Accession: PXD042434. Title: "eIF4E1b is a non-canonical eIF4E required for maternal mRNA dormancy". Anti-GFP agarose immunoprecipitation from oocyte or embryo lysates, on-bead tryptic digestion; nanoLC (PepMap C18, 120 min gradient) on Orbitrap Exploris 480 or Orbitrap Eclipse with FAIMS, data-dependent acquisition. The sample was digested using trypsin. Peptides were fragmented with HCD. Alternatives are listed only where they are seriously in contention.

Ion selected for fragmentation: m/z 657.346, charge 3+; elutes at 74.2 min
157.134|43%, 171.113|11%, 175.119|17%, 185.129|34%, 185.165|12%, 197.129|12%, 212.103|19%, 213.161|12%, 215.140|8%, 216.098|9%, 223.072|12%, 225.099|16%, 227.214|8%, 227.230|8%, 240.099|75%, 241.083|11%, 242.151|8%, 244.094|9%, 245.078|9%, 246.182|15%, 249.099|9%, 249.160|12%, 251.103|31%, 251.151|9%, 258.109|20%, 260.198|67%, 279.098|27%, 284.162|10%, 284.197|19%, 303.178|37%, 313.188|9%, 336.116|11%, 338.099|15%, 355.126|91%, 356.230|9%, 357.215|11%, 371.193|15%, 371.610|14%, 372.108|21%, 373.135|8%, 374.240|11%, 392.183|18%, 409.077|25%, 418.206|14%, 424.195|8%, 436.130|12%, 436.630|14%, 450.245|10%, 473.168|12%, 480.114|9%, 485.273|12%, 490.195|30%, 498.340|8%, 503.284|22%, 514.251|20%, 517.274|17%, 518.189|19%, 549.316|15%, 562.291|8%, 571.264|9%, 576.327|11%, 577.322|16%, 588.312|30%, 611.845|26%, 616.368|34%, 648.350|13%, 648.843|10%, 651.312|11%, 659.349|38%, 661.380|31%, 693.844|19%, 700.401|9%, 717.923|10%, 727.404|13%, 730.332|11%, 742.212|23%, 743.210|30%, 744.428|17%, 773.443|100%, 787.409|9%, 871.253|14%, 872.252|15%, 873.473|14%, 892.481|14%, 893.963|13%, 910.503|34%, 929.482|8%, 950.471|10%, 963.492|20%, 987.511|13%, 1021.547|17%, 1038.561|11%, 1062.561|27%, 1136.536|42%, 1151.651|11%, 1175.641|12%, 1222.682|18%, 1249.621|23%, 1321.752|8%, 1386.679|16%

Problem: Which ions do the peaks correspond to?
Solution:
| m/z | ion |
|---|---|
| 260.198 | y2 |
| 577.322 | y5 |
| 773.443 | y7 |
| 910.503 | y8 |
| 1038.561 | y9 |
| 1151.651 | y10 |
| 576.327 | y10 2+ |
| 1222.682 | y11 |
| 611.845 | y11 2+ |
| 1321.752 | y12 |
| 661.380 | y12 2+ |
| 717.923 | y13 2+ |
| 258.109 | b2 |
| 373.135 | b3 |
| 357.215 | y3-H2O |
| 240.099 | b2-H2O |
| 241.083 | b2-NH3 |
| 355.126 | b3-H2O |
| 518.189 | b4-H2O |
| 284.197 | IVA internal |
| 313.188 | ALQ internal |
| 392.183 | DYI internal |
| 450.245 | ALQH internal |
| 514.251 | PVTTD internal |

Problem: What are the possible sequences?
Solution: EQDYIVALQHPVTTDIK
Posterior probability: 99%
Probably co-isolated: LASTLVHLGEYQAAVDGAR, 3+, precursor 657.68. Ions: y1 175.119, b2 185.129, y3 303.178, y4 418.206, y5 517.274, y6 588.312, y7 659.349, y8 787.409, y9 950.471, y11 1136.536, y12 1249.621, y13 1386.679